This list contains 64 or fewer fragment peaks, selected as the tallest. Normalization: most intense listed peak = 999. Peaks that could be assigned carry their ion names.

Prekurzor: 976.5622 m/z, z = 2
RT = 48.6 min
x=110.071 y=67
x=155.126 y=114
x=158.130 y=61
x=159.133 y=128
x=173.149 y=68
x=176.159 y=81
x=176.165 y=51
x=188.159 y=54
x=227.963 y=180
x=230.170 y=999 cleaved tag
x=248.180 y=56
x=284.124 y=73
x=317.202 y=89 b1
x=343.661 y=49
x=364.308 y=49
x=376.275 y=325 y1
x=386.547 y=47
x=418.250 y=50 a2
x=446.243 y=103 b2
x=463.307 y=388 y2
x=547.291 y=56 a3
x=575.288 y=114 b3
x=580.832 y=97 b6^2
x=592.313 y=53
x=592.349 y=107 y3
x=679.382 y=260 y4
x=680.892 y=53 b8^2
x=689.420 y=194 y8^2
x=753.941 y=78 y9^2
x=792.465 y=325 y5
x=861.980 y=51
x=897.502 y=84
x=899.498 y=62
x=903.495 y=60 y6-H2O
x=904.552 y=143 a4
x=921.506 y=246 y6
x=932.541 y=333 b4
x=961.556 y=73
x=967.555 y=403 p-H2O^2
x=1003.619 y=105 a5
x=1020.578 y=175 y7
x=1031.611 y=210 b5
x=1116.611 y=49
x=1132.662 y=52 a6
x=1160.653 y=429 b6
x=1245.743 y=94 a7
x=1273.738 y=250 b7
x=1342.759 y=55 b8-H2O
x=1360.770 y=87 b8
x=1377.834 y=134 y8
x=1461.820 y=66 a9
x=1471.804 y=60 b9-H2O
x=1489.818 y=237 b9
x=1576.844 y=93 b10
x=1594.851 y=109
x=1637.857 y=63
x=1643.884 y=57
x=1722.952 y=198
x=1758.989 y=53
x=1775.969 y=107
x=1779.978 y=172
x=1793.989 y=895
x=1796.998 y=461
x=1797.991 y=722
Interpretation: (tmt)-SEEK(tmt)VELSESK(tmt)
Confidence: confident, 99%
Formula: C76[13C]12H149N16[15N]3O29; Theoretical neutral mass: 1951.1082 Da; Error: +0.8 ppm; Order not fixed by the main ion series: none

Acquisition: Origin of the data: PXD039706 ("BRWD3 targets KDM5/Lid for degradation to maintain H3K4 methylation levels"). The material is from Drosophila melanogaster. Experimental condition: material: embryos; time: 18-24 h after egg laying; extract: anti-HA immunoprecipitation; mixed conditions: BRWD3-HA IP and Oregon-R control IP, 3 replicates each. Proteolytic enzyme: trypsin. For these measurements the instrument was Orbitrap Fusion and fragmentation was done by HCD.